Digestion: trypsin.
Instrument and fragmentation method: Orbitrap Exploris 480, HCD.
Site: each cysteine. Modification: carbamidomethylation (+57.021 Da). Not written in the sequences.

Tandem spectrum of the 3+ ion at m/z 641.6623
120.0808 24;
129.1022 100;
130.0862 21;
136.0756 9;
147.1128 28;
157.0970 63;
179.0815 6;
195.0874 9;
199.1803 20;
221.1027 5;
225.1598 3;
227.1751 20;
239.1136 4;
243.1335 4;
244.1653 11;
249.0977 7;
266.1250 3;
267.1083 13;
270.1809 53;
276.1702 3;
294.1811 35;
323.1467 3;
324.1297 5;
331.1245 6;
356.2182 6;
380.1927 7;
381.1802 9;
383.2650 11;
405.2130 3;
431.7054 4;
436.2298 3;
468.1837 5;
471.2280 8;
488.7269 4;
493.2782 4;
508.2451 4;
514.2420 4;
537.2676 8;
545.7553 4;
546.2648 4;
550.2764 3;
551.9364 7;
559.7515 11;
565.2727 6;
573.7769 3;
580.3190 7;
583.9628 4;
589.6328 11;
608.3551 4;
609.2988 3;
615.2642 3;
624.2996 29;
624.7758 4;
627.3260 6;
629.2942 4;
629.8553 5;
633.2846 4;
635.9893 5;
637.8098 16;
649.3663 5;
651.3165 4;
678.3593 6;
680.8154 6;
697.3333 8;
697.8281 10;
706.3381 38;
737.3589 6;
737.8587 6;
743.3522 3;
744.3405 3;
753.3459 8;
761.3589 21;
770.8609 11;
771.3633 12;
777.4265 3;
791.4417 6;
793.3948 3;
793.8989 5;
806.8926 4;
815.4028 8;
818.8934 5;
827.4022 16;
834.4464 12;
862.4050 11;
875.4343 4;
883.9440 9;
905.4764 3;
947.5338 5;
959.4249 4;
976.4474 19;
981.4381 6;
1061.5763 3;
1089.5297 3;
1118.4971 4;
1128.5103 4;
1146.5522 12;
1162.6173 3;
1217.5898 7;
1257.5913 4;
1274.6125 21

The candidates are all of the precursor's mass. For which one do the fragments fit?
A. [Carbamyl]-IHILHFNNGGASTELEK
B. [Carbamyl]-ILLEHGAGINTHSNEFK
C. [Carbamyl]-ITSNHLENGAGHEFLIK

B

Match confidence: very likely
Peak identities: 120.08: imm. F, 129.10: a1, 130.09: y1-17, 147.11: y1, 157.10: b1, 195.09: internal-HG, 199.18: internal-LL-28, 221.10: internal-TH-18, 227.18: internal-LL, 239.11: internal-TH, 243.13: internal-LE, 249.10: internal-EH-18, 266.13: internal-HGA, 267.11: internal-EH, 270.18: b2, 276.17: y2-18, 294.18: y2, 323.15: internal-HGAG, 324.13: internal-EHG, 331.12: internal-SNE, 356.22: internal-LLE, 380.19: internal-LEH, 381.18: y6^2, 383.27: b3, 405.21: y3-18, 431.71: y7^2, 468.18: internal-HSNE, 488.73: y8^2, 493.28: internal-LLEH, 514.24: y14^3, 537.27: y4, 551.94: y15^3, 565.27: y10-17^2, 573.78: y10^2, 589.63: y16^3, 609.30: y11^2, 624.30: y5, 629.29: y12-17^2, 635.99: parent-17^3, 637.81: y12^2, 649.37: b5, 697.33: y13-18^2, 697.83: y13-17^2, 706.34: y13^2, 743.35: y6-18, 761.36: y6, 770.86: y14^2, 771.36: y14^2 isotope, 777.43: b7, 806.89: b15-17^2, 815.40: b15^2, 818.89: y15-17^2, 827.40: y15^2, 834.45: b8, 862.41: y7, 875.43: y16-17^2, 883.94: y16^2, 947.53: b9, 959.42: y8-17, 976.45: y8, 1061.58: b10, 1089.53: y9, 1146.55: y10, 1162.62: b11, 1217.59: y11, 1257.59: y12-17, 1274.61: y12